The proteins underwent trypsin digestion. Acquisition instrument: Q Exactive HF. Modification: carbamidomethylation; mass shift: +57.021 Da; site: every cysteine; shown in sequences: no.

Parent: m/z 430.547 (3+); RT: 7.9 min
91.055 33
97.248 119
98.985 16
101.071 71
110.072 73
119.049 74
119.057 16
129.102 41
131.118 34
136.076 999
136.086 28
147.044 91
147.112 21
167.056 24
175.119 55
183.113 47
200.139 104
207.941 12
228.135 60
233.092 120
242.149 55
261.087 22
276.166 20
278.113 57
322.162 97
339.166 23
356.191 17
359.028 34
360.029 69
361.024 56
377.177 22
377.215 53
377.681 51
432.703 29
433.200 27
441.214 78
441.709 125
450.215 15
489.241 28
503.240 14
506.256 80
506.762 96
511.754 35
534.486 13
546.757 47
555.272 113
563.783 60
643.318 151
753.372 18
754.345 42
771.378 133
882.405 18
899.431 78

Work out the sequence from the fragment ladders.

The precursor at m/z 430.547 with charge 3+ has a neutral mass of 1288.619 Da.

The y series is read from the C-terminus and starts from water plus a proton (19.018):
y1 175.119: +156.101 = R
y2 276.166: +101.047 = T
y3 377.215: +101.049 = T
y4 506.256: +129.041 = E
y5 643.318: +137.062 = H
y6 771.378: +128.060 = Q
y7 899.431: +128.053 = Q
What remains between the final y ion and the whole peptide (MH+)? 390.20 = residues left unassigned

Partial sequence: {390.20}QQHETTR.

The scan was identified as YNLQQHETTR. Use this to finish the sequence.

390.20: YNL, 390.190 by calculation
The peptide's calculated mass is 1288.616 Da.

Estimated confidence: 99%
Ion assignments: 101.071: imm Q, 110.072: imm H, 136.076: imm Y, 175.119: y1, 200.139: int(NL-CO), 228.135: int(NL), 242.149: int(LQ), 261.087: b2-NH3, 276.166: y2, 278.113: b2, 322.162: y5++, 356.191: int(NLQ), 377.215: y3, 377.681: y6-NH3++, 441.214: y7-H2O++, 441.709: y7-NH3++, 450.215: y7++, 506.256: y4, 506.762: y8++, 555.272: y9-NH3++, 563.783: y9++, 643.318: y5, 754.345: y6-NH3, 771.378: y6, 882.405: y7-NH3, 899.431: y7